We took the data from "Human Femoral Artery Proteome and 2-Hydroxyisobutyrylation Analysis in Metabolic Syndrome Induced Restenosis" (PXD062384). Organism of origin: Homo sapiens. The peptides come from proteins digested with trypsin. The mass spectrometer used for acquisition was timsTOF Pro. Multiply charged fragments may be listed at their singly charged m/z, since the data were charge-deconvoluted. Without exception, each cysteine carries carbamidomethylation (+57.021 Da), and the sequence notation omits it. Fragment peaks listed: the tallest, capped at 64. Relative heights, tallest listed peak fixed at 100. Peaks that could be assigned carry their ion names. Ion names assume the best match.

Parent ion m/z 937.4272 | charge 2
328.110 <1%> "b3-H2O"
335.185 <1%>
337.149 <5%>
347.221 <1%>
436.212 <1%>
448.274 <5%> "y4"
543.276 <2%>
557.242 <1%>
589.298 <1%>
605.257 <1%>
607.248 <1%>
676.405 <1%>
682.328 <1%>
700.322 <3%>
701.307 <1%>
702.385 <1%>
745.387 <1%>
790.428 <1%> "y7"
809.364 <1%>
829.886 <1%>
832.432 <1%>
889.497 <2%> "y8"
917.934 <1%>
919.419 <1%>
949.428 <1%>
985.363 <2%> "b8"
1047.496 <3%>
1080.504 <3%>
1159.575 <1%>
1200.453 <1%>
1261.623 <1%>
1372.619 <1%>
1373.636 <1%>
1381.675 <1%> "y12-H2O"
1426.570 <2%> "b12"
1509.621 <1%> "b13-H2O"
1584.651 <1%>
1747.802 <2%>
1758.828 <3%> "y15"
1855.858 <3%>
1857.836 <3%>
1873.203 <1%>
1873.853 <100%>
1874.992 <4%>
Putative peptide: DTEEED[Dehydrated]FHVDQVTTVK
Confidence: 25%
Not ruled out: DTEEE[Dehydrated]DFHVDQVTTVK (confidence 5%)
Observed mass: 1872.840 Da